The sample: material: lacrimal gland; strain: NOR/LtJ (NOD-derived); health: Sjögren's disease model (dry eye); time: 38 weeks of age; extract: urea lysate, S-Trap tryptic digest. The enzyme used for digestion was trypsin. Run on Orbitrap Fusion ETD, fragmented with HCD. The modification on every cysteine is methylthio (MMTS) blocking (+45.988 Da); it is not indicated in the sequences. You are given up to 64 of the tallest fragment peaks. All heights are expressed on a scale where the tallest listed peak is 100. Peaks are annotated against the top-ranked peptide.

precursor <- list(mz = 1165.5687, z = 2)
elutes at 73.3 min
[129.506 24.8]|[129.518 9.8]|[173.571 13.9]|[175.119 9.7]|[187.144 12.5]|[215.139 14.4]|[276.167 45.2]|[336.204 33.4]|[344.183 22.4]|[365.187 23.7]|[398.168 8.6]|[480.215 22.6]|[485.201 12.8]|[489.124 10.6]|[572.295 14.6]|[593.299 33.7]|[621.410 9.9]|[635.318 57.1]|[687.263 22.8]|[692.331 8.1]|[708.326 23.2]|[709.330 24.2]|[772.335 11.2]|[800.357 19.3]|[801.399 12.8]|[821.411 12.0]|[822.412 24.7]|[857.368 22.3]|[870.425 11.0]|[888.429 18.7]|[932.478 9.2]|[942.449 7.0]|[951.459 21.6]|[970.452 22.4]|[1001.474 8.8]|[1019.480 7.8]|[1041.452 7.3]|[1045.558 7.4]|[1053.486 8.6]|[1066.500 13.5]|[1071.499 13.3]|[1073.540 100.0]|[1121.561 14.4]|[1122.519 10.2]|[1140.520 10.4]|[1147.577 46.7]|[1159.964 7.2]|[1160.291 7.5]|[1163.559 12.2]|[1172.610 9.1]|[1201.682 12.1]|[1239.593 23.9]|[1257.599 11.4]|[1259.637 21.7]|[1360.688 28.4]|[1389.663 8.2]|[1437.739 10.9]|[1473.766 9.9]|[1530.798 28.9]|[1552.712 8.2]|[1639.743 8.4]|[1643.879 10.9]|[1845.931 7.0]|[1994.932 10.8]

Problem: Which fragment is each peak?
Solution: [(175.119, "y1 +R"), (276.167, "y2 +T"), (635.318, "y5 +PFD"), (1073.540, "y9"), (1172.610, "y10 +V"), (1259.637, "y11 +S"), (1360.688, "y12 +T"), (1473.766, "y13 +L"), (1530.798, "y14 +G"), (1643.879, "y15 +L"), (1845.931, "y17 +SD"), (1994.932, "y18 +C"), (1066.500, "y19++ +H"), (336.204, "b3 +VVH"), (485.201, "b4 +C"), (687.263, "b6 +SD"), (857.368, "b8 +LG"), (970.452, "b9 +L"), (1071.499, "b10 +T"), (1257.599, "b12 +SV"), (1053.486, "b10-H2O"), (1140.520, "b11-H2O"), (1239.593, "b12-H2O"), (888.429, "b17-NH3++"), (1019.480, "b19-NH3++"), (942.449, "a9"), (187.144, "int(LT-CO)"), (215.139, "int(LT)"), (489.124, "int(HCSD)")]

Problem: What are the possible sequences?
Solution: VVHCSDLGLTSVPNNIPFDTR (prob. 0.99)

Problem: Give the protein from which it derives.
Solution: Asporin (Aspn, Q99MQ4), residues 78 to 98.

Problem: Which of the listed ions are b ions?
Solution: b3, b4, b6, b8, b9, b10 and b12.